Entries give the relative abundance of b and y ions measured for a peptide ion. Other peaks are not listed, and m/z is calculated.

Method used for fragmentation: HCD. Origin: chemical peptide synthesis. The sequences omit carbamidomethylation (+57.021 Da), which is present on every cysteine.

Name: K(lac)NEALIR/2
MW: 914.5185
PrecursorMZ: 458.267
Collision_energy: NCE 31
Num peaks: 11
175.119 60 y1+
288.203 28 y2+
315.166 42 b2+
401.287 32 y3+
444.209 23 b3+
472.324 48 y4+
515.246 3 b4+
601.367 97 y5+
628.330 5 b5+
715.410 100 y6+
741.414 1 b6+

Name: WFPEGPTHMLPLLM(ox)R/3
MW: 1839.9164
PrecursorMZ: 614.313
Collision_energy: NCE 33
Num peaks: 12
175.119 39 y1+
322.154 13 y2+
323.191 18 y5++
334.155 14 b2+
513.783 12 y8++
641.344 59 y11++
645.375 100 y5+
705.865 22 y12++
754.392 97 y13++
758.459 42 y6+
889.500 40 y7+
1026.559 15 y8+

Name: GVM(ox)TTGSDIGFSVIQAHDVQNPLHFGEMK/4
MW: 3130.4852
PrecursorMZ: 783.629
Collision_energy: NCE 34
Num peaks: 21
147.113 100 y1+
157.097 58 b2+
278.153 27 y2+
304.133 48 b3+
464.217 30 y4+
611.286 26 y5+
748.345 47 y6+
776.372 21 y13++
811.891 18 y14++
932.462 23 y16++
943.461 50 y26+++
958.482 37 y8+
981.996 17 y17++
1025.495 62 y28+++
1025.512 62 y18++
1072.524 15 y9+
1087.513 17 b21++
1099.047 19 y19++
1127.557 55 y20++
1381.667 13 b14+
1551.737 20 y13+

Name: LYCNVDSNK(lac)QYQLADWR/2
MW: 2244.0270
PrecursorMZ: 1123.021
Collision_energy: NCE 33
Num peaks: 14
175.119 17 y1+
277.155 14 b2+
361.198 100 y2+
476.225 15 y3+
547.262 17 y4+
660.346 14 y5+
788.405 16 y6+
951.468 19 y7+
1079.527 18 y8+
1279.643 15 y9+
1393.686 8 y10+
1480.718 17 y11+
1595.745 23 y12+
1694.813 6 y13+

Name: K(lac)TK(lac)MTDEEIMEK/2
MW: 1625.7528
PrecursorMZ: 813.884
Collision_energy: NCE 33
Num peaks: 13
147.113 54 y1+
276.155 34 y2+
302.171 59 b2+
407.196 75 y3+
425.205 28 b6++
502.287 58 b3+
520.280 43 y4+
633.328 29 b4+
778.365 33 y6+
994.440 83 y8+
1125.480 100 y9+
1325.596 90 y10+
1426.644 32 y11+

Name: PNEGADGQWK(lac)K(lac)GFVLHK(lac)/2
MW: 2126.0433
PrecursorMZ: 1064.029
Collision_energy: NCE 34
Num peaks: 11
110.071 79 H immonium
212.103 46 b2+
341.146 62 b3+
469.204 30 b5+
584.231 28 b6+
769.311 20 b8+
772.435 100 y6+
958.481 15 y15++
972.551 61 y7+
1155.506 57 b10+
1355.623 29 b11+

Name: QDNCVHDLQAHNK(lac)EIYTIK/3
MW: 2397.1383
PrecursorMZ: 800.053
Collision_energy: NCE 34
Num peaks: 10
147.113 100 y1+
260.197 48 y2+
358.136 23 b3+
361.245 34 y3+
524.308 23 y4+
609.330 22 y9++
822.933 27 y13++
891.463 44 y14++
940.997 28 y15++
1080.594 26 y8+

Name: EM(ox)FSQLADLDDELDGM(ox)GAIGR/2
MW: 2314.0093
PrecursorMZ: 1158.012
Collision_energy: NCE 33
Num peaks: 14
175.119 56 y1+
232.140 86 y2+
277.085 97 b2+
345.224 20 y3+
473.283 60 y5+
639.244 19 b5+
677.340 100 y7+
792.367 53 y8+
1034.494 55 y10+
1149.521 73 y11+
1264.547 42 y12+
1377.631 51 y13+
1492.658 65 y14+
1563.696 74 y15+

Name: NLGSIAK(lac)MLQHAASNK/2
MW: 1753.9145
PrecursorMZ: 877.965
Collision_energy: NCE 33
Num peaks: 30
147.113 17 y1+
228.134 81 b2+
261.156 20 y2+
285.156 23 b3+
348.188 37 y3+
372.188 43 b4+
419.225 31 y4+
485.272 6 b5+
490.262 32 y5+
556.309 8 b6+
600.314 5 y10++
627.321 58 y6+
635.832 11 y11++
692.374 7 y12++
735.890 9 y13++
755.379 28 y7+
764.401 29 y14++
820.943 6 y15++
868.464 40 y8+
887.466 10 b8+
999.504 74 y9+
1199.620 49 y10+
1265.667 8 b11+
1270.657 100 y11+
1336.704 10 b12+
1383.741 26 y12+
1407.741 13 b13+
1470.773 19 y13+
1494.773 5 b14+
1527.795 36 y14+

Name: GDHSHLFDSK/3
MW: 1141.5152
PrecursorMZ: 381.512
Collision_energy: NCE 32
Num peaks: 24
147.113 100 y1+
173.056 4 b2+
175.090 1 y3++
234.145 45 y2+
267.606 8 b5++
305.166 6 y5++
310.115 5 b3+
324.148 14 b6++
349.172 13 y3+
373.695 2 y6++
397.147 3 b4+
397.683 5 b7++
417.211 3 y7++
455.196 18 b8++
485.741 1 y8++
496.240 15 y4+
498.712 1 b9++
534.206 14 b5+
609.324 5 y5+
647.290 7 b6+
746.383 1 y6+
794.358 1 b7+
833.415 1 y7+
909.385 1 b8+

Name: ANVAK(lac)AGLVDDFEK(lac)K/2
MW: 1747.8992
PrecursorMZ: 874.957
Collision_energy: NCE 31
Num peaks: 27
147.113 18 y1+
186.087 100 b2+
285.156 80 b3+
347.229 39 y2+
356.193 27 b4+
399.229 8 b8++
476.271 15 y3+
506.277 6 b10++
533.277 1 y8++
556.309 25 b5+
597.306 2 y10++
623.340 26 y4+
627.346 16 b6+
684.367 5 b7+
697.364 6 y11++
732.883 4 y12++
738.367 26 y5+
782.417 1 y13++
853.394 37 y6+
896.520 2 b9+
952.462 38 y7+
1065.546 17 y8+
1122.568 86 y9+
1193.605 60 y10+
1273.642 1 b12+
1393.721 26 y11+
1464.758 15 y12+